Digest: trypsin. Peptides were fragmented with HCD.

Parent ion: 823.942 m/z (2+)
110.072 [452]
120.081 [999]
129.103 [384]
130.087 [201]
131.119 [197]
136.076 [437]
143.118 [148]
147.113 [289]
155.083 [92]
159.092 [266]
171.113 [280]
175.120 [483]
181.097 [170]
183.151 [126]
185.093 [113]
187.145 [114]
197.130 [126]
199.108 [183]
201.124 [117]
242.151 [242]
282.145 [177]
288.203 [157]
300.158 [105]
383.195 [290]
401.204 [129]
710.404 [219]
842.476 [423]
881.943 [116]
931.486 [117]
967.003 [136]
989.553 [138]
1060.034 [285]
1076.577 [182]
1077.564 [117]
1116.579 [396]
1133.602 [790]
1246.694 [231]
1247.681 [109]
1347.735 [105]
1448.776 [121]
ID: PTTTIGSFPQTVELR
Certainty: 99%
Other candidates: none
Molecular formula: C73H119N19O24
Bonds covered: 9 of 14
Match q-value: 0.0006
Cleavage: one end was not made by the enzyme
Order not fixed by the main ion series: P1-T2, P9-E13
Peak annotations:
ion	m/z
immonium F	120.081
a2	171.113
y1	175.120
b2-H2O	181.097
b2	199.108
internal TV	201.124
b3-H2O	282.145
y2	288.203
b3	300.158
b4-H2O	383.195
b4	401.204
y7	842.476
y8	989.553
y9	1076.577
y10-NH3	1116.579
y10	1133.602
y11	1246.694
y12	1347.735
y13	1448.776